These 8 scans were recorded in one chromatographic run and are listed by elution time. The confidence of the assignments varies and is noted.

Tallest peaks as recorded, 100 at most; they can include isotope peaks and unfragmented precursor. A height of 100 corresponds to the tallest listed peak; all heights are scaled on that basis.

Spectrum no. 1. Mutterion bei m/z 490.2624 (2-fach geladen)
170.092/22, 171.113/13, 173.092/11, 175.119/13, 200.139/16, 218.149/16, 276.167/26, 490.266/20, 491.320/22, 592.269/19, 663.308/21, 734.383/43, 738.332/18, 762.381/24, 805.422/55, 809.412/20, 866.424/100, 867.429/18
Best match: LGGNLDAVAK with a sodium ion in place of a proton (+21.982 Da) (unlocalised) 0.90
What each peak is:
b2 171.113
a3 200.139
y2 218.149
parent^2 490.266
b6 592.269
b7 663.308
y7-H2O 734.383
b8 762.381
y8 809.412
y9 866.424
y9 isotope 867.429

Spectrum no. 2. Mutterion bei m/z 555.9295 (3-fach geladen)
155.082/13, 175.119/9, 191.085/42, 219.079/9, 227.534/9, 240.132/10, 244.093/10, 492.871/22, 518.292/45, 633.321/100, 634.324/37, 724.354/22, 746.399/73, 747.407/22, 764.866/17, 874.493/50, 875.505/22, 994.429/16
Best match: M[+15.9949]ASDNEQKLDE[+14.0157]LSR 0.35; else something else 0.65
What each peak is:
b2-CH4SO 155.082
y1 175.119
a2 191.085
b2 219.079
internal NE 244.093
y4 518.292
y5 633.321
y5 isotope 634.324
y12^2 724.354
y6 746.399
y6 isotope 747.407
y7 874.493

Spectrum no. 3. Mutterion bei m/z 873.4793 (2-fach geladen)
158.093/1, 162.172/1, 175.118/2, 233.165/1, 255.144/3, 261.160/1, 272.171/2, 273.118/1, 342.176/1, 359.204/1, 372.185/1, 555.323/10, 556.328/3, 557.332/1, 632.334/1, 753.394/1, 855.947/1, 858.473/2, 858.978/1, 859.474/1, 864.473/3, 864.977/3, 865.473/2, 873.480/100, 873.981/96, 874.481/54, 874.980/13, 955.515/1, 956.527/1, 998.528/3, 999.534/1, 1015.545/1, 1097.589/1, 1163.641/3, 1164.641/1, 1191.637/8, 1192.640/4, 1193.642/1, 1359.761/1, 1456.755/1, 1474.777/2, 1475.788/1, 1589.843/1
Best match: LFSGQVVPVIEPVSPR with a sodium ion in place of a proton (+21.982 Da); the site is not settled 0.40; else something else 0.60
What each peak is:
y1-NH3 158.093
y1 175.118
a2 233.165
y2-NH3 255.144
b2 261.160
y2 272.171
internal SGQ 273.118
y3-NH3 342.176
y3 359.204
internal SGQV 372.185
y5 555.323
y5 isotope 556.328
y5 2nd isotope 557.332
b6 632.334
parent-H2O^2 864.473
parent-H2O^2 isotope 864.977
parent-H2O^2 2nd isotope 865.473
parent^2 873.480
parent^2 isotope 873.981
parent^2 2nd isotope 874.481
parent^2 3rd isotope 874.980
y9-NH3 998.528
y9-NH3 isotope 999.534
y9 1015.545
y10-NH3 1097.589
a11 1163.641
a11 isotope 1164.641
b11 1191.637
b11 isotope 1192.640
b11 2nd isotope 1193.642
b14-H2O 1456.755
b14 1474.777
b14 isotope 1475.788

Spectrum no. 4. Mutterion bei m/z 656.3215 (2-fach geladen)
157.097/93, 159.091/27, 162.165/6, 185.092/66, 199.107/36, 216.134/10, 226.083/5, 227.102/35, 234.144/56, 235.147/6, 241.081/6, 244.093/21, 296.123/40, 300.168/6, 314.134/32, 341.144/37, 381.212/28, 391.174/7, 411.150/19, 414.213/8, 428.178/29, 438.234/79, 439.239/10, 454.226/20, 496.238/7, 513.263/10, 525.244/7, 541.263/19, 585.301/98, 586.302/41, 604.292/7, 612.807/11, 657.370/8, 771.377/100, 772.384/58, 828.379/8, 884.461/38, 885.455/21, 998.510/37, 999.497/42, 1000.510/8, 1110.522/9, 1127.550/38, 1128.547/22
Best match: SPQ[+0.9840]NLWFGFSK 0.95
What each peak is:
a2 157.097
imm(W) 159.091
b2 185.092
internal PQ[+0.9840]-CO 199.107
y2-H2O 216.134
internal PQ[+0.9840] 227.102
y2 234.144
y2 isotope 235.147
internal Q[+0.9840]N 244.093
b3-H2O 296.123
internal LW 300.168
b3 314.134
internal PQ[+0.9840]N 341.144
y3 381.212
internal WFG 391.174
b4-NH3 411.150
internal NLW 414.213
b4 428.178
y4 438.234
y4 isotope 439.239
internal PQ[+0.9840]NL 454.226
a5 513.263
b5 541.263
y5 585.301
y5 isotope 586.302
y10-NH3^2 604.292
y10^2 612.807
y6 771.377
y6 isotope 772.384
y7 884.461
y8 998.510
y9-NH3 1110.522
y9 1127.550
y9 isotope 1128.547

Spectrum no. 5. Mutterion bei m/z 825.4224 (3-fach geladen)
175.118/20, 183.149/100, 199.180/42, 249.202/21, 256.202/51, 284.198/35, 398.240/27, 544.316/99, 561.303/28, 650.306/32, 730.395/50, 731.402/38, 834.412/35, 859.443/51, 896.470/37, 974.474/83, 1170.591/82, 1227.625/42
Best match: [+57.0215]-LINYC[+57.0215]LVVGGTGPVDEWGIAGAR 0.65; else something else 0.35
What each peak is:
y1 175.118
a2 256.202
b2 284.198
b3 398.240
y6 544.316
b4 561.303
y7 730.395
y7 isotope 731.402
b6 834.412
y8 859.443
y9 974.474
y11 1170.591
y12 1227.625

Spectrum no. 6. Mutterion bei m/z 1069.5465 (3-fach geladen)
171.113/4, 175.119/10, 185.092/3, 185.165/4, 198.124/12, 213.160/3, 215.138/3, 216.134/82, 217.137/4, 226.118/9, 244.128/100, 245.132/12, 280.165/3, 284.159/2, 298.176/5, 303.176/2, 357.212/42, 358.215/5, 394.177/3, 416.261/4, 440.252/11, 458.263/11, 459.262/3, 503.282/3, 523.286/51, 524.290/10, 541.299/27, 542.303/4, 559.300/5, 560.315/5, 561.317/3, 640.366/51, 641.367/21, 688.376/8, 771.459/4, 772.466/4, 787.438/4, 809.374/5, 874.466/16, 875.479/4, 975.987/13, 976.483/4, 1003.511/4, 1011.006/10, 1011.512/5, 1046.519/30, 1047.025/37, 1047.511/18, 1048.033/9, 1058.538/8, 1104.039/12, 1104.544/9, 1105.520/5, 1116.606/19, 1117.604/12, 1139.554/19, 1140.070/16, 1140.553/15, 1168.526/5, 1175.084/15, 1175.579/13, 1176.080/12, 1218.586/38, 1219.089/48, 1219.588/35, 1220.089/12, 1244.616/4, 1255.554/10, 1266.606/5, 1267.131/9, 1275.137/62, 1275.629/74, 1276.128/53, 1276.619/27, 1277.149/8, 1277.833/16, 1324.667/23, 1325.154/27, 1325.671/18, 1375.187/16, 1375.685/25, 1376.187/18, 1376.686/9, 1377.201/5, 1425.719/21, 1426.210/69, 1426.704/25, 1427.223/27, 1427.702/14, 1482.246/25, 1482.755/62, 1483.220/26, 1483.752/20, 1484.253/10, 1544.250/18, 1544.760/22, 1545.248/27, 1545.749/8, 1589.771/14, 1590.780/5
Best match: [+57.0215]-SVITTVVTAADAAGRFPSSSDLESVQGSIQR 0.70; else something else 0.30
What each peak is:
y1 175.119
internal PS 185.092
internal VI-CO 185.165
internal VI 213.160
internal IT 215.138
a2 216.134
a2 isotope 217.137
b2-H2O 226.118
b2 244.128
b2 isotope 245.132
y2 303.176
b3 357.212
b3 isotope 358.215
y3 416.261
b4-H2O 440.252
b4 458.263
b4 isotope 459.262
b5-H2O 541.299
b5-H2O isotope 542.303
b5 559.300
y5 560.315
y5 isotope 561.317
b6-H2O 640.366
b6-H2O isotope 641.367
y6 688.376
y7 787.438
y8 874.466
y9 1003.511
y19^2 1011.006
y19^2 isotope 1011.512
y20^2 1046.519
y20^2 isotope 1047.025
y21^2 1104.039
y21^2 isotope 1104.544
y10 1116.606
y10 isotope 1117.604
y22^2 1139.554
y23^2 1175.084
y23^2 isotope 1175.579
y23^2 2nd isotope 1176.080
y25-NH3^2 1266.606
y25^2 1275.137
y25^2 isotope 1275.629
y25^2 2nd isotope 1276.128
y25^2 3rd isotope 1276.619
y26^2 1324.667
y27^2 1375.187
y27^2 isotope 1375.685
y27^2 2nd isotope 1376.187
y27^2 3rd isotope 1376.686
y28^2 1425.719
y28^2 isotope 1426.210
y28^2 2nd isotope 1426.704
y29^2 1482.246
y29^2 isotope 1482.755
y15 1589.771
y15 isotope 1590.780

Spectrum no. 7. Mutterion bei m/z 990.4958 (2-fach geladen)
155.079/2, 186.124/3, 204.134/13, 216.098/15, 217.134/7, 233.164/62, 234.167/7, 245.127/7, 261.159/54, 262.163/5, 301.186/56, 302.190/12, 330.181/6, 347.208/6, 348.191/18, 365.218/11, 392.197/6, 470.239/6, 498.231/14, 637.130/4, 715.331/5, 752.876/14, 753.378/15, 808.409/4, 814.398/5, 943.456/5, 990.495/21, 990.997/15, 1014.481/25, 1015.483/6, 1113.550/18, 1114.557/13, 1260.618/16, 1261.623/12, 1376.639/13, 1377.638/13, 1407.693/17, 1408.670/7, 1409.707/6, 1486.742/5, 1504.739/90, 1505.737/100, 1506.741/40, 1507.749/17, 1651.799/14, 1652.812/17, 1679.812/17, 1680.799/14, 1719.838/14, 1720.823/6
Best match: no confident match

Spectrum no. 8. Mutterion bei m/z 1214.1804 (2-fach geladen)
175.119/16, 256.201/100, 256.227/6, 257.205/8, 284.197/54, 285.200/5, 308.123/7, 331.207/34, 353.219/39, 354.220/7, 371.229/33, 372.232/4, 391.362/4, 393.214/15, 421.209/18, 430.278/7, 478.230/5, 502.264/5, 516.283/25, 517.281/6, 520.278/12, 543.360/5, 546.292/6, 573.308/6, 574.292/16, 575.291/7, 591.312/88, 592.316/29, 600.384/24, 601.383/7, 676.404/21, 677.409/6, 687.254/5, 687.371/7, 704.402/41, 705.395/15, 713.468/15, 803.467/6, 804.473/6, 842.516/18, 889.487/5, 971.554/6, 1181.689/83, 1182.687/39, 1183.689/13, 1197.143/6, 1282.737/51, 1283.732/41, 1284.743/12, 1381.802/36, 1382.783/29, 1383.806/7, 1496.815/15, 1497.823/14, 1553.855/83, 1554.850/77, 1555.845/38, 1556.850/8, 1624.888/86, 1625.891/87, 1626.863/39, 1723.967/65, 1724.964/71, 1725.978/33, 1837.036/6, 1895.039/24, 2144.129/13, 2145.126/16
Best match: [+57.0215]-LVTYGIVAGDVTPIEEIGLVGVR 0.65; else something else 0.35
What each peak is:
y1 175.119
internal IVA 284.197
internal IVA isotope 285.200
y3 331.207
b3-H2O 353.219
b3-H2O isotope 354.220
b3 371.229
b3 isotope 372.232
internal VTYG 421.209
y4 430.278
b4-H2O 516.283
y5 543.360
b5-H2O 573.308
b5 591.312
b5 isotope 592.316
y6 600.384
y6 isotope 601.383
a6 676.404
a6 isotope 677.409
b6 704.402
y7 713.468
b7 803.467
y8 842.516
y9 971.554
y11 1181.689
y11 isotope 1182.687
y11 2nd isotope 1183.689
y12 1282.737
y12 isotope 1283.732
y12 2nd isotope 1284.743
y13 1381.802
y14 1496.815
y14 isotope 1497.823
y15 1553.855
y15 isotope 1554.850
y15 2nd isotope 1555.845
y15 3rd isotope 1556.850
y16 1624.888
y16 isotope 1625.891
y17 1723.967
y17 isotope 1724.964
y17 2nd isotope 1725.978
y18 1837.036

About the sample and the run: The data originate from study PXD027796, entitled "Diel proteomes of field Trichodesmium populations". Recorded for this sample: organism: Trichodesmium; material: colonies of mixed morphology; setting: open ocean surface, subtropical Atlantic; extract: SDS protein extract, tryptic digest. Digestion protease: trypsin. Instrument for these spectra: Q Exactive HF.